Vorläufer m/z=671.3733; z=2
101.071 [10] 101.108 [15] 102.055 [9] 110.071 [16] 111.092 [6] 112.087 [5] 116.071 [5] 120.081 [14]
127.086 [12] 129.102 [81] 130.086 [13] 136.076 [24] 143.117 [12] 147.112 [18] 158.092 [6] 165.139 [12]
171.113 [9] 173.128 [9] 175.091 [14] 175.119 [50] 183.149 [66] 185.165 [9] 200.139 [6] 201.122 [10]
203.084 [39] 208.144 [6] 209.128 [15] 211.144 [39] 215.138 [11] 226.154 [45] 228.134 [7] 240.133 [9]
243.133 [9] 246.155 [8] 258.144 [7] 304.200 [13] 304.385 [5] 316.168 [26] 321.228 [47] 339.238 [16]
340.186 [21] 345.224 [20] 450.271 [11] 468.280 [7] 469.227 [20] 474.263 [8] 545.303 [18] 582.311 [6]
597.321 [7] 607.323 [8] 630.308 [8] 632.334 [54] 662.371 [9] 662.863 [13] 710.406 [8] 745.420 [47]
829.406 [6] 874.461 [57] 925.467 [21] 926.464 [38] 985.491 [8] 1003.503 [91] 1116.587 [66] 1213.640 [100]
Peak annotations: 101.108 -> a1 | 102.055 -> E immonium | 112.087 -> R-NH3 immonium | 143.117 -> internal VA-CO | 158.092 -> y1-NH3 | 171.113 -> internal VA | 173.128 -> internal LS-CO | 175.119 -> y1 | 183.149 -> internal PL-CO | 201.122 -> internal LS | 208.144 -> b2-H2O | 209.128 -> b2-NH3 | 211.144 -> internal PL | 215.138 -> internal LE-CO | 226.154 -> b2 | 243.133 -> internal LE | 246.155 -> y2 | 321.228 -> b3-H2O | 339.238 -> b3 | 340.186 -> internal PLE | 345.224 -> y3 | 450.271 -> b4-H2O | 468.280 -> b4 | 469.227 -> internal PLEE | 474.263 -> y4 | 545.303 -> y5 | 582.311 -> internal PLEEL | 597.321 -> b5 | 607.323 -> y11++ | 632.334 -> y6 | 662.371 -> parent-H2O++ | 662.863 -> parent-NH3++ | 710.406 -> b6 | 745.420 -> y7 | 874.461 -> y8 | 985.491 -> y9-H2O | 1003.503 -> y9 | 1116.587 -> y10 | 1213.640 -> y11
Possible identities: {"KPLEELSAEVAR": "99%"}
Molecular formula: C58H100N16O20; Monoisotopic mass: 1340.7300 Da; Error: +1.5 ppm; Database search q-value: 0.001; Protein match: peptidylprolyl isomerase (PCOR1329_LOCUS57668, A0ABN9VK20)

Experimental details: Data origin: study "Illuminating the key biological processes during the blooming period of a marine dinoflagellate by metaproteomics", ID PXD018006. Organism of origin: Prorocentrum donghaiense. Experimental condition: material: cells (field phytoplankton); setting: coastal sea, dinoflagellate bloom area; extract: tryptic peptides, high-pH reversed-phase fraction. For digestion, trypsin was used. Spectra were acquired by HCD fragmentation; the instrument was Q Exactive HF.